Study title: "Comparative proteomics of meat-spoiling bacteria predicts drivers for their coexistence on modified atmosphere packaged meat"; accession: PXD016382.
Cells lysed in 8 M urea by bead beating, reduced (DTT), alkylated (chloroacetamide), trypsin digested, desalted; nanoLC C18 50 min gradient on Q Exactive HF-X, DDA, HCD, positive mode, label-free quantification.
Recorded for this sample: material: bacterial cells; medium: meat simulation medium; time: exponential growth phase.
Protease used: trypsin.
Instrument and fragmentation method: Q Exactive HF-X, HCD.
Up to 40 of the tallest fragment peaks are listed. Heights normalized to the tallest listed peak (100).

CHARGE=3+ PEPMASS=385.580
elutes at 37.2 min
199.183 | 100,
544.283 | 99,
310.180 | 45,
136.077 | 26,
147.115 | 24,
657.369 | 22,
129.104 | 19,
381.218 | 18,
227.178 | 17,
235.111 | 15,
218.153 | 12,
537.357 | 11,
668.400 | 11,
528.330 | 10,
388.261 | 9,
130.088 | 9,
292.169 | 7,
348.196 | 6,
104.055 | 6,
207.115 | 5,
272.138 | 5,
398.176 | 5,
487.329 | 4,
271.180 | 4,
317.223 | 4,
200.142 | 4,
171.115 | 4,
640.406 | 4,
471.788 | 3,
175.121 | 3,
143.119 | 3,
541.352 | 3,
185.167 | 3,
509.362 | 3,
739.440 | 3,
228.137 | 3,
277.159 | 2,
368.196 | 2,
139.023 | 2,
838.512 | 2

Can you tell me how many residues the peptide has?
Number of residues: 11.

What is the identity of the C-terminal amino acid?
Lysine, symbol K.

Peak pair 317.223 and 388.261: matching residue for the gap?
The spacing comes out at 71.038. That corresponds to alanine (A), residue mass 71.037.

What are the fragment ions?
147.115 [y1+], 129.104 [y1-H2O+], 218.153 [y2+], 537.357 [b5+], 668.400 [b6+], 528.330 [y10++], 388.261 [y4+], 130.088 [y1-NH3+], 104.055 [imm M], 487.329 [y5+], 317.223 [y3+], 200.142 [y2-H2O+], 640.406 [a6+], 471.788 [y9++], 185.167 [a2+], 509.362 [a5+], 838.512 [b8+]

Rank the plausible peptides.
{"VLRPAMVAVAK": "very strong, 99%"}

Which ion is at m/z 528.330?
The ion at m/z 528.330 is y10++, corresponding to the last 10 residues (LRPAMVAVAK), charge 2+.

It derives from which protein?
Protein GrpE (grpE, A0AB35FX29, Leuconostoc gelidum), residues 179 to 189; number of other genes with the same peptide: 1.

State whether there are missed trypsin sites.
No, none.